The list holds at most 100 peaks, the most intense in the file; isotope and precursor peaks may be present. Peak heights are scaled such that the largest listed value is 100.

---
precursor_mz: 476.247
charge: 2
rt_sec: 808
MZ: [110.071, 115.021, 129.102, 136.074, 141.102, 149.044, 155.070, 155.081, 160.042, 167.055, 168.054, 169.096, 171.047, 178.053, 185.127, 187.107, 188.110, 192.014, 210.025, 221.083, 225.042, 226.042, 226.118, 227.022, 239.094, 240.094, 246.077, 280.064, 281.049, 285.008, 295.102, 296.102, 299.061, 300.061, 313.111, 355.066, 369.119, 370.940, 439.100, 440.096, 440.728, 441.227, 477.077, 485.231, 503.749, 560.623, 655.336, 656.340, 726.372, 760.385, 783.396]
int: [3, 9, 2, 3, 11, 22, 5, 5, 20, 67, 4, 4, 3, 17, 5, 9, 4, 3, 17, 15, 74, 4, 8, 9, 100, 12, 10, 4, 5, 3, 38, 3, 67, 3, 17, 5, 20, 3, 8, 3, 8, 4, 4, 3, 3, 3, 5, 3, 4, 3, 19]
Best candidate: APGAGLGQDR(+10.01)
Probability: 90%
Next best: -
Elemental formula: C32[13C]6H64N10[15N]4O14 | Bonds covered: 6 of 9 | Taxon: Homo sapiens | Observed mass: 950.479 Da | Residues whose order the peaks leave open: G5-L6, G7-D9
Fragment matches: a2 (141.102), b2 (169.096), y1 (185.127), b3 (226.118), y9 2+ (440.728), y9 2+ iso1 (441.227), y4 (485.231), y6 (655.336), y6 iso1 (656.340), y7 (726.372), y8 (783.396)

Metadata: Species of origin: Homo sapiens. Sample details: strain: HEK293T; material: nuclear extract pull-down; extract: mononucleosome pull-down, in-gel digest; bait: H2AK119ub1 mononucleosome and unmodified H2A mononucleosome mixed. Protein cleavage by trypsin. Run on Q Exactive, fragmented with HCD.